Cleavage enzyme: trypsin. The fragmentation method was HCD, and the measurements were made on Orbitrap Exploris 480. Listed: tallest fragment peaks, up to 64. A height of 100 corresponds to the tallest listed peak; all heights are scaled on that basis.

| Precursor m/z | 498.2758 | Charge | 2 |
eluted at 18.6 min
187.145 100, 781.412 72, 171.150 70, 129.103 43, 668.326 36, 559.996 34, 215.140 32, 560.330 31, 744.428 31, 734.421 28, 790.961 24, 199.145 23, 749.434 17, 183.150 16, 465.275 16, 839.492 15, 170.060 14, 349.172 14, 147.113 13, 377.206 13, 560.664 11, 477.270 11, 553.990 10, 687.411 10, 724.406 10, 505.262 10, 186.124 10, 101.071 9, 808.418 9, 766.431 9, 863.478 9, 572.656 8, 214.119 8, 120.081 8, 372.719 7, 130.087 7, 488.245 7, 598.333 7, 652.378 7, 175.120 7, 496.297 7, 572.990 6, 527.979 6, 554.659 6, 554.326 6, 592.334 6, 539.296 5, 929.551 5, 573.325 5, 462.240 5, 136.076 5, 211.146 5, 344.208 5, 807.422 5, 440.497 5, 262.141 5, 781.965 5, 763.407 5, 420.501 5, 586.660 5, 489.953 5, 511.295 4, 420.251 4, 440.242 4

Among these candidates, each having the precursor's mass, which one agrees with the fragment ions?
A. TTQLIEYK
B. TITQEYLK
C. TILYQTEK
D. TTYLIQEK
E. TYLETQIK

(C)
Looking at matched b and y ions, we get 1 for A, 3 for B, 6 for C, 2 for D and 1 for E.

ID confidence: 99%
Peak labels:
| m/z | ion |
|---|---|
| 147.113 | y1 |
| 377.206 | y3 |
| 505.262 | y4 |
| 668.326 | y5 |
| 781.412 | y6 |
| 215.140 | b2 |
| 129.103 | y1-H2O |
| 130.087 | y1-NH3 |
| 763.407 | y6-H2O |
| 187.145 | a2 |
| 101.071 | imm(Q) |
| 136.076 | imm(Y) |